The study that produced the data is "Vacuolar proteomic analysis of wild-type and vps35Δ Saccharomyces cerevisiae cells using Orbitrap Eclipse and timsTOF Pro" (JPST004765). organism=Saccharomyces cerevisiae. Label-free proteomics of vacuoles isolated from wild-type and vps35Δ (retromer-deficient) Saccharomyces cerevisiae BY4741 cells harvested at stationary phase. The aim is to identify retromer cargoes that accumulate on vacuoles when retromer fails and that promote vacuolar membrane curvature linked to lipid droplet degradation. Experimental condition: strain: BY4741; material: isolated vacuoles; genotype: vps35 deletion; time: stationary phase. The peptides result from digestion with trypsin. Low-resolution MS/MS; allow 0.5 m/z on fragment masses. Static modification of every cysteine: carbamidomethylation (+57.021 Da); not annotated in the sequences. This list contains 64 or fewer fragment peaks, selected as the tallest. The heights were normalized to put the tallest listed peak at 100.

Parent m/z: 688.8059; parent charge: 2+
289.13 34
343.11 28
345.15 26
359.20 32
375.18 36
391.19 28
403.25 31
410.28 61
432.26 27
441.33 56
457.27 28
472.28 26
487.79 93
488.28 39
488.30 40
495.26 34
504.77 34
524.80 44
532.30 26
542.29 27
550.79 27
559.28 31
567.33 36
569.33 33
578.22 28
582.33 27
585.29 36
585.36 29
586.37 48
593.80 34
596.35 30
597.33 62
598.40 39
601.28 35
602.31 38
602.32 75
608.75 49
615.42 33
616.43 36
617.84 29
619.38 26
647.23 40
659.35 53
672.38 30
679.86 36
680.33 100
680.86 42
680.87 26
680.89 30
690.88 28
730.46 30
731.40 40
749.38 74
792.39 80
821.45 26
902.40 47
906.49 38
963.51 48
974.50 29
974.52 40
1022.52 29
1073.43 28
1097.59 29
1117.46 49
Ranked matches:
1. (ac)-MNDDEDRAQLK (confidence 0.95)
Formula: C54H89N17O23S
Precursor error: -4.8 ppm
Share of listed intensity explained: 21%
Taxon: Saccharomyces cerevisiae
Residues whose order the peaks leave open: N2-D3, D4-E5, R7-Q9, L10-K11
Marked peaks:
mz,ion
375.18,a3
403.25,b3
441.33,y4-H2O
487.79,y8++
602.32,y10++
615.42,y5
647.23,b5
679.86,precursor-H2O++
730.46,y6
974.52,y8
1117.46,b9